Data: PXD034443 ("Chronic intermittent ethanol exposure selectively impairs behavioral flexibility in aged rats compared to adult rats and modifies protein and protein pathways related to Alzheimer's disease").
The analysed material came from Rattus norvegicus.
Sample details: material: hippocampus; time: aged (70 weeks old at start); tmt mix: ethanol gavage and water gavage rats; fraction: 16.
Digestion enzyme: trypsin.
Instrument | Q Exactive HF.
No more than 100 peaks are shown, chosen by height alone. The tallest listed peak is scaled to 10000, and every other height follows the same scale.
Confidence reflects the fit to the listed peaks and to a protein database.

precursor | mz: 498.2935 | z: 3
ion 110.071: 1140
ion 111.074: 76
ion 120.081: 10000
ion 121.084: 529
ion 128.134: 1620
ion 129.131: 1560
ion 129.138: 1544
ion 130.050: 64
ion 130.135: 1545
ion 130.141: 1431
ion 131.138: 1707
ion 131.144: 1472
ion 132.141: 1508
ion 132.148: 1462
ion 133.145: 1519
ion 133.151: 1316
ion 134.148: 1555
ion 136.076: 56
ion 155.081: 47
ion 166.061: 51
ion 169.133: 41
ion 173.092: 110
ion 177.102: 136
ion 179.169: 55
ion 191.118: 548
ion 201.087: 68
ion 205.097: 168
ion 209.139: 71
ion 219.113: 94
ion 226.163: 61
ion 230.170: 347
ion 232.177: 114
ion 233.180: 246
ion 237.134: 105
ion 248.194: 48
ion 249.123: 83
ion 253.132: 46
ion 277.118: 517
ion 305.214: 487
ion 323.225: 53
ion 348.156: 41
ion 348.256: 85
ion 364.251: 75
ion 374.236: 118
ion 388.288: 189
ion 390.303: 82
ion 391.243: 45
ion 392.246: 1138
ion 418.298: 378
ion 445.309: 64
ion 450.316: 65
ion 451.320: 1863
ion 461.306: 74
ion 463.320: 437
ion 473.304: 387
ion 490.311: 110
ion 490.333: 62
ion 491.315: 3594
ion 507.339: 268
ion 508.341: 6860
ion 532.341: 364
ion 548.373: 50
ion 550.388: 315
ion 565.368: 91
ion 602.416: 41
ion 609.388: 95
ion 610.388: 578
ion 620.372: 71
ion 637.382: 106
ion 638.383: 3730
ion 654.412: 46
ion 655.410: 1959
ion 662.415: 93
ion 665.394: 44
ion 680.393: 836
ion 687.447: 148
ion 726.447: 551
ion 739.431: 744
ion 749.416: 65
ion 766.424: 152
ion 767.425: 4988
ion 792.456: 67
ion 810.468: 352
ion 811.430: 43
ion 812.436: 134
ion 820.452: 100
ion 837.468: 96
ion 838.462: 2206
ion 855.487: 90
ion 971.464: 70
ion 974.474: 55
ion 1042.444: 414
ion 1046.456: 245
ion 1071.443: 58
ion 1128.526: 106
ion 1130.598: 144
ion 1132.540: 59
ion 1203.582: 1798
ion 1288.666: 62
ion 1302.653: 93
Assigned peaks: 451.320 -> y1 +K[+304.2071], 226.163 -> y1^2+, 508.341 -> y2 +G, 655.410 -> y3 +F, 726.447 -> y4 +A, 855.487 -> y5 +E, 392.246 -> b1 +[+304.2071]-S, 491.315 -> b2 +V, 638.383 -> b3 +F, 767.425 -> b4 +E, 838.462 -> b5 +A, 490.333 -> y2-H2O, 473.304 -> b2-H2O, 620.372 -> b3-H2O, 749.416 -> b4-H2O, 820.452 -> b5-H2O, 364.251 -> a1, 463.320 -> a2, 610.388 -> a3, 739.431 -> a4, 810.468 -> a5, 173.092 -> int EA-CO, 177.102 -> int FG-CO, 191.118 -> int AF-CO, 201.087 -> int EA, 205.097 -> int FG, 219.113 -> int AF, 249.123 -> int FE-CO, 277.118 -> int FE, 348.156 -> int FEA, 120.081 -> F immonium, 305.214 -> tag ion, 128.134 -> reporter, 129.131 -> reporter, 129.138 -> reporter, 130.135 -> reporter, 130.141 -> reporter, 131.138 -> reporter, 131.144 -> reporter, 132.141 -> reporter, 132.148 -> reporter, 133.145 -> reporter, 133.151 -> reporter, 134.148 -> reporter, 121.084 -> F immonium isotope
Assignment: [+304.2071]-SVFEAFGK[+304.2071] [0.99]
Modified residues: a TMTpro tag on the N-terminus and a TMTpro tag on K8; Mass error: +0.3 ppm; Backbone bonds with an ion: 7 of 7